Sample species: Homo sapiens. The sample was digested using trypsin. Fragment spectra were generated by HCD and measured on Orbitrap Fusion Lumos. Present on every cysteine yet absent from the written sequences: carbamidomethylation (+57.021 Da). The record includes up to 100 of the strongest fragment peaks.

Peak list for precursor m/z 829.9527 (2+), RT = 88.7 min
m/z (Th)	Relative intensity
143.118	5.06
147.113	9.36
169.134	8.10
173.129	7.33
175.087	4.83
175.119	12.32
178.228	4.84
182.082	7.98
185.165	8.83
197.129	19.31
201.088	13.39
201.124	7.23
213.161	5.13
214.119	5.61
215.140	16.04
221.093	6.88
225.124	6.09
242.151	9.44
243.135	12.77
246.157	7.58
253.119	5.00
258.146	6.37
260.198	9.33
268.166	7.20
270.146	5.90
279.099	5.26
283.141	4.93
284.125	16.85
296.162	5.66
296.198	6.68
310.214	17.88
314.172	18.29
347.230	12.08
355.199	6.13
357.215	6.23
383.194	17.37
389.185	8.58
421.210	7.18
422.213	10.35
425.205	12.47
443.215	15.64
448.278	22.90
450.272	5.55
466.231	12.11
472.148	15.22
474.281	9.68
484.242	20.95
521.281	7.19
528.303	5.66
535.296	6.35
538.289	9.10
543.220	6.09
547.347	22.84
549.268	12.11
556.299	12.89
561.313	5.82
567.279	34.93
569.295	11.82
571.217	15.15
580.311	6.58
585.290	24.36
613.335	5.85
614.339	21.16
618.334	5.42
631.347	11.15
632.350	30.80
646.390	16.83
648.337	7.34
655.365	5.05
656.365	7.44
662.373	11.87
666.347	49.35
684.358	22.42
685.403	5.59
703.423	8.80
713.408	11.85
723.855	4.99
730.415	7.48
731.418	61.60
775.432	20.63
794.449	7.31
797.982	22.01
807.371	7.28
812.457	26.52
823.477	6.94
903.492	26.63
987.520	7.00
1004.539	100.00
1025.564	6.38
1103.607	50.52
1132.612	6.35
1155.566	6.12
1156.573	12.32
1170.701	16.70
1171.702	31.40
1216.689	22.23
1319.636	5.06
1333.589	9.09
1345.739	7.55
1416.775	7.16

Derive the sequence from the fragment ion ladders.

The 2+ precursor at m/z 829.9527 corresponds to a neutral mass of 1657.891 Da.

y series | from C-terminus | start H2O + H+ (19.018):
y1 175.119: +156.101 = R
y2 246.157: +71.038 = A
y? 646.390: +400.233 = residues not identified by this step
y? 775.432: +129.042 = perhaps E
y? 903.492: +128.060 = Q
y? 1004.539: +101.047 = T
y? 1103.607: +99.068 = V
y? 1216.689: +113.082 = L/I
y? 1345.739: +129.050 = perhaps E
y? 1416.775: +71.036 = A
Step from the last y ion to MH+: 242.12 = possibly E + L/I, or K + N (order not shown)

b-ion ladder, read starting at the N-terminus, from a single proton (1.007):
b2 243.135: +242.128 = possibly E + L/I, or K + N (order not shown)
b3 314.172: +71.037 = A
b4 443.215: +129.043 = perhaps E
b5 556.299: +113.084 = L/I
b6 655.365: +99.066 = V

Result: (242.128 Da)A(129.043 Da)LVTQ(129.042 Da)(400.233 Da)AR, incomplete where a mass is shown. L = Leu or Ile.

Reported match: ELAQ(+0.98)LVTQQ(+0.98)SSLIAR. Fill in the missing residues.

- EL: calculated 242.127, observed 242.128
- Q(+0.98): calculated 129.043, observed 129.043
- Q(+0.98): calculated 129.043, observed 129.042
- SSLI: calculated 400.232, observed 400.233
Its calculated mass is 1657.889 Da, and the precursor gives 1657.891.

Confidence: high
Identified fragments: 175.119 y1, 215.140 a2, 225.124 b2-H2O, 243.135 b2, 246.157 y2, 296.162 b3-H2O, 314.172 b3, 425.205 b4-H2O, 443.215 b4, 528.303 a5, 538.289 b5-H2O, 556.299 b5, 646.390 y6, 655.365 b6, 775.432 y7, 903.492 y8, 987.520 y9-NH3, 1004.539 y9, 1103.607 y10, 1216.689 y11, 1345.739 y12, 1416.775 y13